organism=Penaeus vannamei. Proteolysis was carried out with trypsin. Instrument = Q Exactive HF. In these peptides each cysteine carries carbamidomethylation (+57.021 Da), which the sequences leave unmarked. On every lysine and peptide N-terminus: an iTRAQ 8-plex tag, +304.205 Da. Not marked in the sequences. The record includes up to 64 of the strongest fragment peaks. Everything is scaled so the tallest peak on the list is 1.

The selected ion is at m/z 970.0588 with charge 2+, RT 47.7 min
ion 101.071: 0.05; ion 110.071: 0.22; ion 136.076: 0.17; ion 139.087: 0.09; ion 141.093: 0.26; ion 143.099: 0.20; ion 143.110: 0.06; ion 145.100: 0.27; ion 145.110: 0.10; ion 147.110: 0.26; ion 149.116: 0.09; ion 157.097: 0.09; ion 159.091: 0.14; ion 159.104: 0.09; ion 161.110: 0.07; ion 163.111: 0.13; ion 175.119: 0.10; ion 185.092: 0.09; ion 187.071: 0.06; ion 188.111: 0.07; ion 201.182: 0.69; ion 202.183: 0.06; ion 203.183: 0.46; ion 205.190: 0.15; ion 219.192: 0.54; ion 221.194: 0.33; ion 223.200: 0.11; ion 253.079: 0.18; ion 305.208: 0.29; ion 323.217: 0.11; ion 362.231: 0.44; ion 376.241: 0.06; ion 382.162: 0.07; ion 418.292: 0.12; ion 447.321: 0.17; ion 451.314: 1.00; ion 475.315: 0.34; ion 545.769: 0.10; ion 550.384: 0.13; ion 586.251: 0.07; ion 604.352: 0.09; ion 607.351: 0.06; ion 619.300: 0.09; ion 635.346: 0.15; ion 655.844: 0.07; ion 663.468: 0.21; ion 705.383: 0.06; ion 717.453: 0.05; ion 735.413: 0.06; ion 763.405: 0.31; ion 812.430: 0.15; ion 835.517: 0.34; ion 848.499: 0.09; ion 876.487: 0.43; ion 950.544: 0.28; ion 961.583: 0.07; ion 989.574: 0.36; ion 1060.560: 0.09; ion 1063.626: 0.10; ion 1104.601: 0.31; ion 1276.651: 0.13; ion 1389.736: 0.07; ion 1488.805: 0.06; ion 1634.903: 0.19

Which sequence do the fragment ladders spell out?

With m/z 970.0588 and charge 2+, the precursor has a neutral mass of 1938.103 Da.

With water plus a proton (19.018) as the starting point, the y ladder from the C-terminus reads:
y1 451.314: +432.296 = K(+304.21)
y2 550.384: +99.070 = V
y3 663.468: +113.084 = L/I
y5 835.517: +172.049 = a gap consistent with D + G
y6 950.544: +115.027 = perhaps D
y7 1063.626: +113.082 = L/I
From the last y ion to the intact peptide (MH+): 875.48 = an unresolved gap

b ions, from the N-terminus, starting at a proton (1.007):
b1 362.231: +361.224 = G with the terminal +304.21
b2 475.315: +113.084 = L/I
b3 635.346: +160.031 = C(+57.02)
b4 763.405: +128.059 = Q
b5 876.487: +113.082 = L/I
b6 989.574: +113.087 = L/I
b7 1104.601: +115.027 = perhaps D
b9 1276.651: +172.050 = a gap consistent with D + G
b10 1389.736: +113.085 = L/I
b11 1488.805: +99.069 = V
The whole peptide (MH+ - H2O) lies 432.29 above the last b ion, matching K(+304.21)

So far the sequence reads GLCQLL[115.027 Da][172.050 Da]LVK, with masses in place of the unread parts. Read L as L or I.

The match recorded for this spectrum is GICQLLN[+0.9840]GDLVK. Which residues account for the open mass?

- N[+0.9840]: calculated 115.027, observed 115.027
- GD: calculated 172.048, observed 172.050
The whole peptide comes to 1938.107 Da, against 1938.103 measured.

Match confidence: near certain
Ions assigned: 451.31 -> y1+; 362.23 -> b1+; 876.49 -> b5+; 989.57 -> b6+; 835.52 -> y5+; 475.32 -> b2+; 1104.60 -> b7+; 763.41 -> b4+; 950.54 -> y6+; 663.47 -> y3+; 447.32 -> a2+; 635.35 -> b3+; 1276.65 -> b9+; 550.38 -> y2+; 1063.63 -> y7+; 848.50 -> a5+; 961.58 -> a6+; 1389.74 -> b10+; 1488.81 -> b11+; 607.35 -> a3+; 735.41 -> a4+; 101.07 -> immonium Q